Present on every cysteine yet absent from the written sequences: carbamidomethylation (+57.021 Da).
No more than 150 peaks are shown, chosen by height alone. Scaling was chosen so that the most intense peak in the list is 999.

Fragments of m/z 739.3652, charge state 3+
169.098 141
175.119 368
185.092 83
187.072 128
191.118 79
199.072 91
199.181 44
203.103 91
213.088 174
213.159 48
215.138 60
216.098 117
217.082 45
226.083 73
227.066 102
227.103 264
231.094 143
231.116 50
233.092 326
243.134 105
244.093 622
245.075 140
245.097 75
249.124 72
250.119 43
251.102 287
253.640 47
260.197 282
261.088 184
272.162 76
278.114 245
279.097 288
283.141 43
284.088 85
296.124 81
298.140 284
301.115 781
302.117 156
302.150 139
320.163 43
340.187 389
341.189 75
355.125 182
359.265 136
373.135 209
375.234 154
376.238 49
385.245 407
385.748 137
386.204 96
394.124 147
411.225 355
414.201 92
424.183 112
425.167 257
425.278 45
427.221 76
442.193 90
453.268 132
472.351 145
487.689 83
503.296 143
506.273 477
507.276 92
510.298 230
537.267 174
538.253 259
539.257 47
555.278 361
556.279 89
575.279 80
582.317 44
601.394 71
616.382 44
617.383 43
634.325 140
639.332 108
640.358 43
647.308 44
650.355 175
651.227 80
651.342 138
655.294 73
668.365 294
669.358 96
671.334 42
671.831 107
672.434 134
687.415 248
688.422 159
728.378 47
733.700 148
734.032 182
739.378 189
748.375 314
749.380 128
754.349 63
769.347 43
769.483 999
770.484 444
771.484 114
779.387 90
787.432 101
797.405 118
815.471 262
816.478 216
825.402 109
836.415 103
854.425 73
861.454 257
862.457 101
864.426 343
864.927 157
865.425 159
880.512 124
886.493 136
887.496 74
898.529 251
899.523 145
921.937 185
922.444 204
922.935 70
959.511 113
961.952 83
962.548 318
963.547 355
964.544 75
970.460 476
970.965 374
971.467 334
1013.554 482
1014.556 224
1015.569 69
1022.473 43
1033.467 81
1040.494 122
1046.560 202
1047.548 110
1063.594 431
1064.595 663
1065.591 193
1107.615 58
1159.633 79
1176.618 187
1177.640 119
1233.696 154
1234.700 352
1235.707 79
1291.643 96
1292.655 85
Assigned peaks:
y2+ 260.20
y3+ 359.27
y4+ 472.35
y5+ 601.39
y6+ 672.43
y7+ 769.48
y7++ 385.25
y8+ 898.53
y9+ 1013.55
y10+ 1176.62
y11+ 1291.64
b2+ 216.10
b4+ 442.19
b5+ 555.28
b6+ 668.37
b7+ 797.41
b8+ 854.43
b10+ 1040.49
y8-H2O+ 880.51
b2-NH3+ 199.07
b3-NH3+ 296.12
b4-H2O+ 424.18
b4-NH3+ 425.17
b5-H2O+ 537.27
b5-NH3+ 538.25
b6-H2O+ 650.36
b6-NH3+ 651.34
b7-H2O+ 779.39
b8-H2O+ 836.42
b10-H2O+ 1022.47
prec-NH3+++ 733.70
internal-EPA 298.14
internal-PEL 340.19
internal-EGAD 373.14
internal-DYD 394.12
internal-PAEL 411.23
internal-SPEL 427.22
internal-PELI 453.27
internal-PELIE 582.32
internal-PELIEG 639.33
internal-PEL isotope 341.19
y7++ isotope 385.75
b5-NH3+ isotope 539.26
b5+ isotope 556.28
prec-NH3+++ isotope 734.03
y7+ isotope 770.48
y7+ 2nd isotope 771.48
y9+ isotope 1014.56
y11+ isotope 1292.66
Rank 1: QSPELIEGADYDEPAELVIK
Est. probability: 90%
Could also be: nothing close
Modified residues: none
Explained intensity: 36%
Observed mass: 2215.074 Da
Likely interfering peptide: DQGLTFQALQSLR/2 at m/z 738.90, with y1+ 175.12, b2+ 244.09, b3+ 301.12, y3+ 375.23, b4+ 414.20, y4+ 503.30, y5+ 616.38, y6+ 687.42, y7+ 815.47, y8+ 962.55, y9+ 1063.59, y11+ 1233.70

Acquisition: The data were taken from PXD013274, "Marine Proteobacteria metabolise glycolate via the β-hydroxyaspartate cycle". Derived from Paracoccus denitrificans PD1222. Recorded for this sample: strain: PD1222; material: cells; time: mid-exponential phase; extract: SDS lysate, tryptic peptides (SP3). Digested with trypsin. Run on Q Exactive.